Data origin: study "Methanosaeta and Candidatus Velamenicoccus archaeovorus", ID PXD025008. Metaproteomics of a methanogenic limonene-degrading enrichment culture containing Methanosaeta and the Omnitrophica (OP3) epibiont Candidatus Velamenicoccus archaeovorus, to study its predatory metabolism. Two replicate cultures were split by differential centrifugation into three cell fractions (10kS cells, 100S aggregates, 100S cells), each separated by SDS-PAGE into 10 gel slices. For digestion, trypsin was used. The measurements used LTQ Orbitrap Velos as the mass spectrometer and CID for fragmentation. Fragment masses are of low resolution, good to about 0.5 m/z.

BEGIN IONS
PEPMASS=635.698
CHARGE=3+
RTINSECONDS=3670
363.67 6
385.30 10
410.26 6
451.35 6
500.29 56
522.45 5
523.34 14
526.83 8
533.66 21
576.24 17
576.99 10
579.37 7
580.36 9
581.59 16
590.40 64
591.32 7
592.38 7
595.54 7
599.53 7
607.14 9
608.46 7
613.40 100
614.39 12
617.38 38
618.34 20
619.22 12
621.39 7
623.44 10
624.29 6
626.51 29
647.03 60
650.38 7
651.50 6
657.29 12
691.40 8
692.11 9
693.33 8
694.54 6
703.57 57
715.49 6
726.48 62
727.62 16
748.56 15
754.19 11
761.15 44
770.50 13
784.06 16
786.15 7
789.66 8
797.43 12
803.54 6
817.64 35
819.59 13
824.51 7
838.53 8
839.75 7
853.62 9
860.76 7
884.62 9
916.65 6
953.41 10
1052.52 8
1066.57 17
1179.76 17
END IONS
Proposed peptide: GPIAAIKNGDEILIDLPR [confident, 99%]
PTMs: none; Elemental formula: C85H145N23O26; Share of listed intensity explained: 59%; Backbone bonds with an ion: 10 of 17; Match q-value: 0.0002; Measured neutral mass: 1904.072 Da
Annotated peaks: y3 385.30, y4 500.29, y5 613.40, y6 726.48, y6^2+ 363.67, y12^2+ 692.11, y13^2+ 748.56, y14^2+ 784.06, y15^2+ 819.59, b5 410.26, b6 523.34, b11 1066.57, b12 1179.76, b12^2+ 590.40, b13^2+ 647.03, b14^2+ 703.57, b15^2+ 761.15, b16^2+ 817.64, a7 623.44, y5 isotope 614.39, y6 isotope 727.62